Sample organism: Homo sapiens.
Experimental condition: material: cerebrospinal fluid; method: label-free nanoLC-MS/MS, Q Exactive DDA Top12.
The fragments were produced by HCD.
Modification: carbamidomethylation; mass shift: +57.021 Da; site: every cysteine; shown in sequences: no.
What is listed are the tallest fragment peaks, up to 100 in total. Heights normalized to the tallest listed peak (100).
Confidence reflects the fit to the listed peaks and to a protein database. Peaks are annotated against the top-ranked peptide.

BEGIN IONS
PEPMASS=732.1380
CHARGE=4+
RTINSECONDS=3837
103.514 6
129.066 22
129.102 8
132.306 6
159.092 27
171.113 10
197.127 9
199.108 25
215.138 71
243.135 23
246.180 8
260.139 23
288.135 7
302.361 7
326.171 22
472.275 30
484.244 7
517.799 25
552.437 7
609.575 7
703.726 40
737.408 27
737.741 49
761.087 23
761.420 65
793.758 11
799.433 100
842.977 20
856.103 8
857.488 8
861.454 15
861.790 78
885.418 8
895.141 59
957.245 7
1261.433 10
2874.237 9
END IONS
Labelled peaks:
y10++: 517.799
y17++: 842.977
y22+++: 703.726
y23+++ +T: 737.408
y24+++ +A: 761.087
y25+++ +D: 799.433
y26+++ +W: 861.454
y27+++ +T: 895.141
b2 +EI: 243.135
b3-H2O: 326.171
a2: 215.138
int TW-CO: 260.139
int TW: 288.135
imm. W: 159.092
y23+++ M+1: 737.741
Candidates:
  EITWDATGGPGRPAAPASRPPALSPLSPR (90%)
Error: -1.0 ppm; Backbone bonds with an ion: 8 of 28; Source protein: VPS10 domain-containing receptor SorCS3 (SORCS3, Q9UPU3); Position in protein: 34-62; Order not shown by the fragments: E1-I2, G8-R12, P13-R19, P20-R29